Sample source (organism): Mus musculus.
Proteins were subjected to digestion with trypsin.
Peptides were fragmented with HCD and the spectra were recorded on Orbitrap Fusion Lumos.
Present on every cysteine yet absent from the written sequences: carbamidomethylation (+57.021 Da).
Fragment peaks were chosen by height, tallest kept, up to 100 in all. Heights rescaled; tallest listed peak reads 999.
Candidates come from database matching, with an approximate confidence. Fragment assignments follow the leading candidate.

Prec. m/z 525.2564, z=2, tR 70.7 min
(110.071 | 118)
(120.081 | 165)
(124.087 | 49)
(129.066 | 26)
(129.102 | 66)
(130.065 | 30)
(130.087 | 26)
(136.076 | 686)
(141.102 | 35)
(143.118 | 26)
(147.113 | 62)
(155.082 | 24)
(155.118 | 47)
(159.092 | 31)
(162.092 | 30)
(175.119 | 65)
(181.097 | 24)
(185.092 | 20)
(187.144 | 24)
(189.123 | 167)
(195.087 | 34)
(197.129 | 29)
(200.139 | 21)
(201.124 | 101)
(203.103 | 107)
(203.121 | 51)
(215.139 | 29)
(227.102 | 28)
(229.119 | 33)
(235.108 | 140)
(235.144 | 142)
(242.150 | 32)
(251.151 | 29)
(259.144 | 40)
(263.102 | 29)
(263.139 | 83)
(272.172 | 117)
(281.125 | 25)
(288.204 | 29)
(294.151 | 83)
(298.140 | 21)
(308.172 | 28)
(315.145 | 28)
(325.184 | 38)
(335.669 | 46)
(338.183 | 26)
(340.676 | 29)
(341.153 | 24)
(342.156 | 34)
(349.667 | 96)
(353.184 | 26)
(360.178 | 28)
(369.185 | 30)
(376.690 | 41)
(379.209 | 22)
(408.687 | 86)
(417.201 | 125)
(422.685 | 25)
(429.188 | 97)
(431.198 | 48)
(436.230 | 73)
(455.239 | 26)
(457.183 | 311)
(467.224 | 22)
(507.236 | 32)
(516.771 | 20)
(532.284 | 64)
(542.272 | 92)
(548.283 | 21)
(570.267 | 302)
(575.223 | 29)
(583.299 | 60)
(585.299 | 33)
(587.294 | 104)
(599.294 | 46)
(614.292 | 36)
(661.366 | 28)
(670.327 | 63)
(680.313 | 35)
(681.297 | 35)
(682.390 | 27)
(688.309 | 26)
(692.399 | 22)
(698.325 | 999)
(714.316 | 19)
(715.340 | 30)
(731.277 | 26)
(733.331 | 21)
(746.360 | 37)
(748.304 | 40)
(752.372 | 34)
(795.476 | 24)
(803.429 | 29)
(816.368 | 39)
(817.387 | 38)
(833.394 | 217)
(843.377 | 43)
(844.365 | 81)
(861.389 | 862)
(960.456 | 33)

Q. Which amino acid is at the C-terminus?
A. It is alanine (A).

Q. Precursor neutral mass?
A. Result 1048.498 Da; calc: (m/z − 1.00728) × 2.

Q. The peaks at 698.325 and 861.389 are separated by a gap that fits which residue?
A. Delta = 163.064; match: tyrosine (Y) (residue mass 163.063).

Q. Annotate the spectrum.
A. 189.123: y2; 263.102: b2; 457.183: b4; 570.267: b5; 698.325: b6; 349.667: b6++; 861.389: b7; 431.198: b7++; 960.456: b8; 680.313: b6-H2O; 681.297: b6-NH3; 341.153: b6-NH3++; 843.377: b7-H2O; 844.365: b7-NH3; 422.685: b7-NH3++; 235.108: a2; 429.188: a4; 542.272: a5; 670.327: a6; 833.394: a7; 195.087: int. GH; 235.144: int. YV-CO; 242.150: int. IQ; 251.151: int. HI; 263.139: int. YV; 308.172: int. GHI; 342.156: int. FGH; 379.209: int. HIQ; 436.230: int. GHIQ; 455.239: int. FGHI; 110.071: H immonium; 120.081: F immonium; 136.076: Y immonium

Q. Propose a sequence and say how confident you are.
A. DFGHIQYVA (0.98)

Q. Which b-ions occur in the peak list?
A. b2, b4, b5, b6, b7 and b8.

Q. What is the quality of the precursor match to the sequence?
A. Calculated m/z: 525.2562; error: +0.4 ppm.